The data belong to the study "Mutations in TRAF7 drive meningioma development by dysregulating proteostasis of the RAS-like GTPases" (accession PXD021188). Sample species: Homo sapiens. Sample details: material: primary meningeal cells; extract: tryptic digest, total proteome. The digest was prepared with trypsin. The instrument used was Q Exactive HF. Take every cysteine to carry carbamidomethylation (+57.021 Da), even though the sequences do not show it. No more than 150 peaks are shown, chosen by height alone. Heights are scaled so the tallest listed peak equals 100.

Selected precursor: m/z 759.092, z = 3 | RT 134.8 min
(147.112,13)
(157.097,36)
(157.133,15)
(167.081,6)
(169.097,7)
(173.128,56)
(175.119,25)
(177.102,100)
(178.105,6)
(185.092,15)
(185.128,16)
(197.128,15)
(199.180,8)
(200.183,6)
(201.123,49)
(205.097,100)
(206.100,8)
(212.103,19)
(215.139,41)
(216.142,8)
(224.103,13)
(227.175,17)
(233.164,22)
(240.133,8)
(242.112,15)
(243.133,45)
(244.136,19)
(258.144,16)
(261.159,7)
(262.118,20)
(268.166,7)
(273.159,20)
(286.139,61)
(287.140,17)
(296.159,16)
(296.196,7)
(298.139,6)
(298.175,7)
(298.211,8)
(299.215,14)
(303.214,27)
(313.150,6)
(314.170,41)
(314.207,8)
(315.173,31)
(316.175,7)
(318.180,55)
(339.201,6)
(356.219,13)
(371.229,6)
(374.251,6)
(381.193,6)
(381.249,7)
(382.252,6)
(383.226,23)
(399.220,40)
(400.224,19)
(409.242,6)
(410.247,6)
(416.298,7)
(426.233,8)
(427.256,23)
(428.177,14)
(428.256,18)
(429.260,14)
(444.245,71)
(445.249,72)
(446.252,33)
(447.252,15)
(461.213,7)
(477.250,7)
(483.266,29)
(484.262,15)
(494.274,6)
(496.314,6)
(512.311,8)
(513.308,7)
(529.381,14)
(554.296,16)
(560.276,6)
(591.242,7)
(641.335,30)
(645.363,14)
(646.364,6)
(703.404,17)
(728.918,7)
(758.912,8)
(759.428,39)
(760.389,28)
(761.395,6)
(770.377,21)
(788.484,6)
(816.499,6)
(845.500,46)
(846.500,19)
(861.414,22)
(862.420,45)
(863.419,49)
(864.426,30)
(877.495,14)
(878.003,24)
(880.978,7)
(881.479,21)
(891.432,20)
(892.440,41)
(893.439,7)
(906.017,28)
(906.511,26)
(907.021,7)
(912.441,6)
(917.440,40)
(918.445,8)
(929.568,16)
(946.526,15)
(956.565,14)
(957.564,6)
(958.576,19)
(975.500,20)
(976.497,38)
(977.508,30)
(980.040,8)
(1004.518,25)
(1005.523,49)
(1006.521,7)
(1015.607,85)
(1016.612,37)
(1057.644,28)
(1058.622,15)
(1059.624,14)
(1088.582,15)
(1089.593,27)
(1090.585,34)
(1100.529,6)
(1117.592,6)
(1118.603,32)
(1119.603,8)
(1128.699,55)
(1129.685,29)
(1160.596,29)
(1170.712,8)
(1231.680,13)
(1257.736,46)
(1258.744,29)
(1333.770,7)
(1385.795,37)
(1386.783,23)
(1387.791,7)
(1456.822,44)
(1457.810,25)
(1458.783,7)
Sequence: GFLFGPSLAQELGLGCVLIRK (99%)
Mods: only the fixed ones | Chemical formula: C105H171N27O27S | Monoisotopic mass: 2274.2558 Da | Explained intensity: 28% | Source protein: Adenine phosphoribosyltransferase (APRT, P07741) | Species: Homo sapiens | Neutral mass: 2274.254 Da | Residues the ladder does not order: G1-F2, P6-L8, C16-V17
Peak annotations:
147.112	y1
303.214	y2
416.298	y3
529.381	y4
788.484	y6
845.500	y7
958.576	y8
1015.607	y9
1128.699	y10
1257.736	y11
1385.795	y12
1456.822	y13
728.918	y13++
877.495	y16++
906.017	y17++
205.097	b2
318.180	b3
177.102	a2
224.103	internal GPS-H2O
242.112	internal GPS
298.175	internal PSL
178.105	a2 isotope
206.100	b2 isotope
846.500	y7 isotope
878.003	y16++ isotope
906.511	y17++ isotope
1016.612	y9 isotope
1258.744	y11 isotope